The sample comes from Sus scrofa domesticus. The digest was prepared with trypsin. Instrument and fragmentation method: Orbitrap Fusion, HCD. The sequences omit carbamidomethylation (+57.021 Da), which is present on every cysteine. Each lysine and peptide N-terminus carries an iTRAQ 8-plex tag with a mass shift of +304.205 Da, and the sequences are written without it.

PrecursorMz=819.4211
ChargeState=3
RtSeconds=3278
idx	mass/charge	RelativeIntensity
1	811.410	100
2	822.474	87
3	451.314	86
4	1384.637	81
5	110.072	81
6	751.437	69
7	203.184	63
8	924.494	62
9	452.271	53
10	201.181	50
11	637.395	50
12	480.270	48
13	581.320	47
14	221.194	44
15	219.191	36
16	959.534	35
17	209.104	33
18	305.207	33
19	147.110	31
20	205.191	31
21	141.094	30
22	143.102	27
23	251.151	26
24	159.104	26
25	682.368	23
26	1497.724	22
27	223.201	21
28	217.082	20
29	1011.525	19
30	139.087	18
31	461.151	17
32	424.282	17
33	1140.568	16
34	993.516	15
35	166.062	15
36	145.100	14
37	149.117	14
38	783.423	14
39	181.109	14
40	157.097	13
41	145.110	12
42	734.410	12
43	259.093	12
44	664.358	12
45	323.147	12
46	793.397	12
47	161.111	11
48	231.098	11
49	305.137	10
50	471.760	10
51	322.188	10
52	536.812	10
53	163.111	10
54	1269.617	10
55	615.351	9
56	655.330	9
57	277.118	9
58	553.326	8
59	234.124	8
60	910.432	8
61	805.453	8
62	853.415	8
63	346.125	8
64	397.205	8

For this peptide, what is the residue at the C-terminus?
K, lysine.

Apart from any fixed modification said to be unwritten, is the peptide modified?
No, none to report.

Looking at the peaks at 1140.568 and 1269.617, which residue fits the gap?
The peaks are 129.049 apart, matching glutamate (E) with residue mass 129.043.

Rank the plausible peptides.
FETEISEEDIHANWK
Chance of being right: 99%
Other possibilities: none found

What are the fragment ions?
* 110.072 = immonium H
* 181.109 = internal HA-CO
* 209.104 = internal HA
* 217.082 = internal SE
* 231.098 = internal ET
* 251.151 = internal IH
* 259.093 = internal EE
* 322.188 = internal IHA
* 323.147 = internal HAN
* 346.125 = internal SEE
* 424.282 = a1
* 451.314 = y1
* 461.151 = internal SEED
* 471.760 = y5-NH3++
* 480.270 = y5++
* 536.812 = y6++
* 553.326 = a2
* 581.320 = b2
* 637.395 = y2
* 664.358 = b3-H2O
* 682.368 = b3
* 734.410 = y3-NH3
* 751.437 = y3
* 793.397 = b4-H2O
* 805.453 = y4-NH3
* 811.410 = b4
* 822.474 = y4
* 853.415 = b12++
* 910.432 = b13++
* 924.494 = b5
* 959.534 = y5
* 993.516 = b6-H2O
* 1011.525 = b6
* 1140.568 = b7
* 1269.617 = b8
* 1384.637 = b9
* 1497.724 = b10